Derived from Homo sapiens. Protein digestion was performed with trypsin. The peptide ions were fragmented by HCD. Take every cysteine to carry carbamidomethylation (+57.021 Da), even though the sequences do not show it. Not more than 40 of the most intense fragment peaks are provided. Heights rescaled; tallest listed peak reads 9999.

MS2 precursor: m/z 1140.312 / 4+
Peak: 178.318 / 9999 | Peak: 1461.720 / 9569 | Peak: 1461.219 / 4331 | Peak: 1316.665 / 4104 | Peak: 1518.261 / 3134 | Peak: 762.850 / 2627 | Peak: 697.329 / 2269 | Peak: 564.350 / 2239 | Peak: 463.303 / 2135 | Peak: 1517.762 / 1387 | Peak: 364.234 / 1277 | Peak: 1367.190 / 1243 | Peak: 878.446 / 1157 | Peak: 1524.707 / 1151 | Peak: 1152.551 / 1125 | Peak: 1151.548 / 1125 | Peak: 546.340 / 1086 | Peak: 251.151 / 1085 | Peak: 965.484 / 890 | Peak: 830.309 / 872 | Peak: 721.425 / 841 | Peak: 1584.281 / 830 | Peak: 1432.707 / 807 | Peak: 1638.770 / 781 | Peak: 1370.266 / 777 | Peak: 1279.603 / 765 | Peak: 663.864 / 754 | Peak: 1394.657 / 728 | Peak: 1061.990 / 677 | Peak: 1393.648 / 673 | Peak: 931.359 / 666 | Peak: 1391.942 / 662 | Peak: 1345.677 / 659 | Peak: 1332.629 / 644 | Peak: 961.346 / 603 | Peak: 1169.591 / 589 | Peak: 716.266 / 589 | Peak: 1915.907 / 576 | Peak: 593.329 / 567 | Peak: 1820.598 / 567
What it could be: {"HLIVTPSGCGEQNMIGMTPTVIAVHYLDETEQWEKFGLEK": "fairly confident"}
Mods: only the fixed ones
Formula: C202H313N51O63S3
Intensity explained: 69%
Bonds covered: 16 of 39
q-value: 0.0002
From protein: Complement C3 (C3, P01024)
Order not fixed by the main ion series: H1-L2, P6-C9, G10-E11, P19-L27, D28-E34, F36-K40
Fragment ions: 251.151 (b2), 364.234 (b3), 463.303 (b4), 546.340 (b5-18), 564.350 (b5), 593.329 (y5), 697.329 (b13^2), 721.425 (y6), 762.850 (b14^2), 965.484 (b9), 1151.548 (b11), 1152.551 (b11 iso1), 1279.603 (b12), 1316.665 (y22^2), 1367.190 (y23^2), 1393.648 (b13), 1394.657 (b13 iso1), 1432.707 (y24^2), 1461.219 (y25^2), 1461.720 (y25^2 iso1), 1517.762 (y26^2), 1518.261 (y26^2 iso1), 1524.707 (b14), 1638.770 (y13)